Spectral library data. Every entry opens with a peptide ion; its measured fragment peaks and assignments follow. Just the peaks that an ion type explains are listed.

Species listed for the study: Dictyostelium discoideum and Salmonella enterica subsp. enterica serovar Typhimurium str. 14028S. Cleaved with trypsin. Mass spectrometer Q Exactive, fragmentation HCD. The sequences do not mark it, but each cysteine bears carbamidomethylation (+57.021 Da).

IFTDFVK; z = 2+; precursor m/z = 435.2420
(120.081,10000) <F immonium>
(129.102,2279) <y1-H2O>
(130.086,1336) <y1-NH3>
(147.112,2803) <y1>
(217.081,1025) <internal-TD>
(233.164,6396) <a2>
(246.181,2044) <y2>
(261.158,992) <b2>
(346.138,940) <internal-FTD-H2O>
(364.149,5826) <internal-FTD>
(393.248,3010) <y3>
(463.215,746) <internal-TDFV>
(508.274,996) <y4>
(511.215,1097) <internal-FTDF>
(609.322,6595) <y5>
(738.378,1733) <y6-H2O>
(756.390,6158) <y6>
Chance of being right: 0.99

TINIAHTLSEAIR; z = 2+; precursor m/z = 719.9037
(110.071,1530) <H immonium>
(175.119,2096) <y1>
(187.144,6899) <a2>
(200.139,3394) <internal-IN-CO>
(209.103,663) <internal-AH>
(215.138,4006) <b2>
(228.134,2705) <internal-IN>
(299.171,1338) <internal-NIA>
(329.181,8496) <b3>
(359.240,1108) <y3>
(414.270,1199) <a4>
(442.265,1837) <b4>
(454.751,1655) <y8-H2O(2+)>
(463.755,2435) <y8(2+)>
(490.268,1082) <y9-H2O(2+)>
(499.274,1298) <y9(2+)>
(513.303,647) <b5>
(555.816,889) <y10(2+)>
(575.315,1644) <y5>
(603.831,754) <y11-H2O(2+)>
(604.329,755) <y11-NH3(2+)>
(612.836,3125) <y11(2+)>
(650.358,732) <b6>
(669.378,870) <y12(2+)>
(688.397,2205) <y6>
(710.901,1791) <precursor-H2O(2+)>
(789.445,5396) <y7>
(908.493,771) <y8-H2O>
(926.502,8789) <y8>
(997.539,10000) <y9>
(1110.622,1725) <y10>
(1224.667,2585) <y11>
Chance of being right: 0.99

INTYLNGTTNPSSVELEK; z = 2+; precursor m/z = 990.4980
(129.102,613) <y1-H2O>
(136.075,2939) <Y immonium>
(147.113,1260) <y1>
(200.139,1097) <a2>
(211.107,612) <b2-NH3>
(216.097,2251) <internal-NT>
(228.133,5854) <b2>
(237.123,1991) <internal-TY-CO>
(258.143,1231) <y2-H2O>
(265.117,2585) <internal-TY>
(276.153,2107) <y2>
(285.154,491) <internal-LNG>
(311.170,4373) <b3-H2O>
(329.180,6279) <b3>
(361.149,670) <internal-NTY-H2O>
(379.160,2754) <internal-NTY>
(389.236,2343) <y3>
(464.247,1182) <a4>
(474.230,1498) <b4-H2O>
(475.221,1227) <b4-NH3>
(492.241,3311) <b4>
(518.281,3120) <y4>
(605.321,574) <b5>
(617.345,1119) <y5>
(702.341,674) <b6-NH3>
(704.374,1575) <y6>
(791.405,537) <y7>
(888.463,10000) <y8>
(1002.505,3137) <y9>
(1103.549,4216) <y10>
(1204.599,2332) <y11>
(1261.624,5034) <y12>
(1358.624,1754) <y13-NH3>
(1375.661,5654) <y13>
(1488.745,2886) <y14>
Chance of being right: 0.99